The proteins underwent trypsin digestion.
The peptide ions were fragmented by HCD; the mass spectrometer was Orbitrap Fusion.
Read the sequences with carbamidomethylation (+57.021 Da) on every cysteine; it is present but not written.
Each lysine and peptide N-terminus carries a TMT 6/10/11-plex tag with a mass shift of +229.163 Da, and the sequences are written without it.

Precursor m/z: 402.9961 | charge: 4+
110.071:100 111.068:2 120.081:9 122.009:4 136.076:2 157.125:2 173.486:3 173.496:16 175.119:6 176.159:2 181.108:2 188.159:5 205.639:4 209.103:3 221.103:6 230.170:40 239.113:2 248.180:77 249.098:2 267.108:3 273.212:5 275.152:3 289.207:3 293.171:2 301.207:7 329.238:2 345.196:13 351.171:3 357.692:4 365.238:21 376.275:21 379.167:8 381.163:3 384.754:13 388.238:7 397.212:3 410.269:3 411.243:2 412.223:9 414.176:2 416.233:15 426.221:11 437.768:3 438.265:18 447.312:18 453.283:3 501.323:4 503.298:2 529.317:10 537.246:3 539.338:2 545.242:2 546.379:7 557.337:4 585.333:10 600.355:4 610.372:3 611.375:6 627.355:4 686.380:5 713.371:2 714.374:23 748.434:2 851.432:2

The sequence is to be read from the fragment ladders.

Taking the precursor at m/z 402.9961 with its charge of 4+, we get a neutral mass of 1607.955 Da.

The y series is read from the C-terminus and starts from water plus a proton (19.018):
y1 376.275: +357.257 = K(+229.16)
y2 447.312: +71.037 = A
y3 546.379: +99.067 = V
Remaining mass between the last y ion and MH+: 1062.58 = an unassigned stretch

b ladder (N-terminus first), start = proton (1.007):
b1 301.207: +300.200 = A with the terminal +229.16
b2 438.265: +137.058 = H
b3 585.333: +147.068 = F
b4 714.374: +129.041 = E
b5 851.432: +137.058 = H

From b 851.432, y 546.379 and the neutral mass: 212.16 = a gap that may be L/I + V (this step gives no order)

Sequence with mass gaps: AHFEH<212.16>VAK.

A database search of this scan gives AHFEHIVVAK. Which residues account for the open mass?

IV weighs 212.152, for the gap of 212.16.
Whole peptide: calculated 1607.955 Da, measured 1607.955.

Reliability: 99%
Fragment annotation:
110.071  imm H
230.170  intact tag
714.374  b4
376.275  y1
438.265  b2
447.312  y2
426.221  b5^2+
585.333  b3
120.081  imm F
301.207  b1
546.379  y3
686.380  a4
273.212  a1
357.692  b4^2+
557.337  a3
267.108  internal EH
410.269  a2
414.176  internal HFE
293.171  b3^2+
249.098  internal EH-H2O
851.432  b5
239.113  internal EH-CO